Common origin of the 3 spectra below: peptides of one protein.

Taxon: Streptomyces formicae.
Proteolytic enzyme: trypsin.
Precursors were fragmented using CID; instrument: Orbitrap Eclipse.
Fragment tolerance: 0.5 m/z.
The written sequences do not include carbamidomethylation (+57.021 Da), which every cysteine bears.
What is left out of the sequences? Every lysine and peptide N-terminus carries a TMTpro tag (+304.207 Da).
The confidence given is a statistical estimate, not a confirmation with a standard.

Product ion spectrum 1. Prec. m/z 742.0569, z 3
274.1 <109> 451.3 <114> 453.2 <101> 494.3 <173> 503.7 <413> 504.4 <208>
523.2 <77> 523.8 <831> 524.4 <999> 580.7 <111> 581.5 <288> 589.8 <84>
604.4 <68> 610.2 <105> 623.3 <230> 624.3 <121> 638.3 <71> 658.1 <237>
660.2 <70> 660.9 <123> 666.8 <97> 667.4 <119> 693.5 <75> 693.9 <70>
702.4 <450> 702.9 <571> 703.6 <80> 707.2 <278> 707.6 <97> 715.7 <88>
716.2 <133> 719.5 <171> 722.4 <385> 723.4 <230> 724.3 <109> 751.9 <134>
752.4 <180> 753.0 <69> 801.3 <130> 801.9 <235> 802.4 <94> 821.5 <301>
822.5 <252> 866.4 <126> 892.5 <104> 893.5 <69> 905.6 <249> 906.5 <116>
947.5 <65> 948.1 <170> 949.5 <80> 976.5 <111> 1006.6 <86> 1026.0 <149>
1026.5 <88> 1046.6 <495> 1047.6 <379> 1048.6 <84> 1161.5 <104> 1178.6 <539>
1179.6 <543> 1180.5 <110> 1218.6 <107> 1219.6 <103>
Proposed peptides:
1. VVTDWTGDPGAVVEYGVR (0.99)
Annotated peaks:
274.1,y2
494.3,y4
623.3,y5
722.4,y6
821.5,y7
892.5,y8
949.5,y9
1046.6,y10
523.8,y10 2+
1161.5,y11
581.5,y11 2+
1218.6,y12
660.2,y13 2+
604.4,b3
719.5,b4
905.6,b5
1006.6,b6
1178.6,b8
638.3,b9 2+
666.8,b10 2+
702.4,b11 2+
752.4,b12 2+
947.5,b15 2+
693.5,b11-H2O 2+
624.3,y5 13C
723.4,y6 13C
893.5,y8 13C
906.5,b5 13C
1047.6,y10 13C
1219.6,y12 13C

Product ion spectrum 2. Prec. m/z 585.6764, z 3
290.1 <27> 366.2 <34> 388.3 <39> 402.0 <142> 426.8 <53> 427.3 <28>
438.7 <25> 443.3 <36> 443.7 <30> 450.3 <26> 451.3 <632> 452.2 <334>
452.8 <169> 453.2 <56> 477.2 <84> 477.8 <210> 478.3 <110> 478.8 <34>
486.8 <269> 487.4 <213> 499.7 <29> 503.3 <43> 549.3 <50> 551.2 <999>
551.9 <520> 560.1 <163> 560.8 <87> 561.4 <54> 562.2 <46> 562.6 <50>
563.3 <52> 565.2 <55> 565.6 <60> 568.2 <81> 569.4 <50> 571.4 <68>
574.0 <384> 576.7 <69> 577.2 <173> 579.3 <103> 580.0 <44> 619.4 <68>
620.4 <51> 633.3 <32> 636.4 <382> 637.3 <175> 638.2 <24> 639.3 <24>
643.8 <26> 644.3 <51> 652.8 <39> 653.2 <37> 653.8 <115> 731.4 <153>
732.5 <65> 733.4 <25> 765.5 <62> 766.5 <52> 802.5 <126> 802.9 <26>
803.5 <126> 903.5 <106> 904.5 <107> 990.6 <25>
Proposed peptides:
1. VDLVATSEGQK (0.99)
Annotated peaks:
451.3,y1
579.3,y2
636.4,y3
765.5,y4
426.8,y5 2+
477.2,y6 2+
731.4,b4
802.5,b5
402.0,b5 2+
903.5,b6
452.8,b6 2+
990.6,b7
560.1,b8 2+
652.8,b10 2+
486.8,b7-H2O 2+
551.2,b8-H2O 2+
637.3,y3 13C
732.5,b4 13C

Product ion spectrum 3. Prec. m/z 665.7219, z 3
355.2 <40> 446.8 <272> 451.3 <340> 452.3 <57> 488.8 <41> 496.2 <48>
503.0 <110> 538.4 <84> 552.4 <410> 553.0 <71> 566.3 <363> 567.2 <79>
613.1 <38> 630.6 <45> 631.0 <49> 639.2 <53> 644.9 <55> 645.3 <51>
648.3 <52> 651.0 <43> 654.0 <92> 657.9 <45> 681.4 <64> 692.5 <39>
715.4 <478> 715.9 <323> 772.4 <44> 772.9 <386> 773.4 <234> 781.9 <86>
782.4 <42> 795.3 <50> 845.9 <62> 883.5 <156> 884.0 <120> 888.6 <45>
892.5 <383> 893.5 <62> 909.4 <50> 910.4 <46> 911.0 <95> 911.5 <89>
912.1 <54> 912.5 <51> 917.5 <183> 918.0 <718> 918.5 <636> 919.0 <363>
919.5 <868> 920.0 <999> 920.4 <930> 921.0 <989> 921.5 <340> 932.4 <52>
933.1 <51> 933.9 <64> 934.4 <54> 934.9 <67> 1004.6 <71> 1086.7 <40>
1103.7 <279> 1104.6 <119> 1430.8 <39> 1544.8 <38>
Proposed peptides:
1. FTRPVVVPNDDK (0.99)
Annotated peaks:
451.3,y1
566.3,y2
795.3,y4
892.5,y5
446.8,y5 2+
496.2,y6 2+
772.4,y11 2+
1004.6,b6
503.0,b6 2+
1103.7,b7
552.4,b7 2+
657.9,b9 2+
715.4,b10 2+
1544.8,b11
692.5,b3-NH3
888.6,b5-NH3
1086.7,b7-NH3
567.2,y2 13C
893.5,y5 13C
1104.6,b7 13C

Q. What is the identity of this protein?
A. MaoC family protein (KY5_4770, A0A291QDZ2).

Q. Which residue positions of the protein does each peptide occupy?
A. VVTDWTGDPGAVVEYGVR (70-87), FTRPVVVPNDDK (88-99), VDLVATSEGQK (120-130).

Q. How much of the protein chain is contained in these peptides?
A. The protein has 142 residues and they cover 41 of them (29%).